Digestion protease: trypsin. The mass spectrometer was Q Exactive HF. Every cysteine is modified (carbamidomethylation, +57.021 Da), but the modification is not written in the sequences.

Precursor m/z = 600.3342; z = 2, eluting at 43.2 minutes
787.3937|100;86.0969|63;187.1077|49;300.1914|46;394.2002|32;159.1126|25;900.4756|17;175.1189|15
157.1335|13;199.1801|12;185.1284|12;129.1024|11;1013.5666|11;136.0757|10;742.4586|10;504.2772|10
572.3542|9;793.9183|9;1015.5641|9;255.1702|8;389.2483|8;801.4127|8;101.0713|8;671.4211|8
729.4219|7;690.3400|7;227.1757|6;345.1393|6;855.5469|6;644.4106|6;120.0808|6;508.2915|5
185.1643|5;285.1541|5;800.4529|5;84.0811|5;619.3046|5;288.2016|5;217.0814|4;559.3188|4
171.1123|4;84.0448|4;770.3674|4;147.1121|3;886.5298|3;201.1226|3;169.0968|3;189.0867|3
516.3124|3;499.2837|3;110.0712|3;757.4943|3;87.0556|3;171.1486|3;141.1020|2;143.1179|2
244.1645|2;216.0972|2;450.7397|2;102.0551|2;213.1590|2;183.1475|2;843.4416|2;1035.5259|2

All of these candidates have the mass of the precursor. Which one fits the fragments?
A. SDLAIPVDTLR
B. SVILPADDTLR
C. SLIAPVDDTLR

Option B.

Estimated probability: 99%
Assigned peaks:
86.0969	L/I immonium
159.1126	a2
169.0968	b2-H2O
175.1189	y1
185.1643	internal VI-CO
187.1077	b2
189.0867	internal DT-CO
199.1801	internal IL-CO
213.1590	internal VI
217.0814	internal DT
227.1757	internal IL
288.2016	y2
300.1914	b3
389.2483	y3
394.2002	y7²⁺
450.7397	y8²⁺
504.2772	y4
619.3046	y5
690.3400	y6
770.3674	y7-NH3
787.3937	y7
900.4756	y8
1013.5666	y9